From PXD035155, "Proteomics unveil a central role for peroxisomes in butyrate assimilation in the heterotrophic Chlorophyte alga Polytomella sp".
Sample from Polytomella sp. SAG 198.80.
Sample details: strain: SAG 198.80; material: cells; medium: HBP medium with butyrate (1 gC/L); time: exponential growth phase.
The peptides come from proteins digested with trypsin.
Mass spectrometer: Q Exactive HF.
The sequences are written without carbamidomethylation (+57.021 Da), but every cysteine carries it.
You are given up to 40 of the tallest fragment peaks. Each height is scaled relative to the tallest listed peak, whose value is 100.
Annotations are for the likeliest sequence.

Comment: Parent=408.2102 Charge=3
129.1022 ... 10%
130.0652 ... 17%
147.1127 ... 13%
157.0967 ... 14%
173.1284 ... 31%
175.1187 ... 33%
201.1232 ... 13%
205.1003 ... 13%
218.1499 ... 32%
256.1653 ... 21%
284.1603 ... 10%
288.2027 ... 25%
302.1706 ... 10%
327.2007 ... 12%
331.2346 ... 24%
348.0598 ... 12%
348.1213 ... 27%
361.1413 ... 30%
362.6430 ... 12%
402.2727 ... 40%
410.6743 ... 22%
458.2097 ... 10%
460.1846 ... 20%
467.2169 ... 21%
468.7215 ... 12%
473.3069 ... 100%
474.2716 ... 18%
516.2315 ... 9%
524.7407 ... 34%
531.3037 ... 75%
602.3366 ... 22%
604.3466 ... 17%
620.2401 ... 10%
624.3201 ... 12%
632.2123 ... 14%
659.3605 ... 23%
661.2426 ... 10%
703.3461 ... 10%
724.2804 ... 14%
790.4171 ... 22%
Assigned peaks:
- y1-H2O, 129.1022
- y1, 147.1127
- a2, 173.1284
- b2, 201.1232
- y2, 218.1499
- int AAL, 256.1653
- b3-H2O, 284.1603
- b3, 302.1706
- int AALA, 327.2007
- y3, 331.2346
- int TMD, 348.1213
- y4, 402.2727
- y5, 473.3069
- y6, 604.3466
- y8, 790.4171
Proposed sequence: SLTMDAMAALAK - 0.99
Molecular formula: C51H91N13O17S2
Mass error: -0.8 ppm
From protein: Citrate synthase (PPAR00522_LOCUS15355, A0A6U0X887)
Position in protein: 452-463
Order not fixed by the main ion series: S1-L2, D5-A6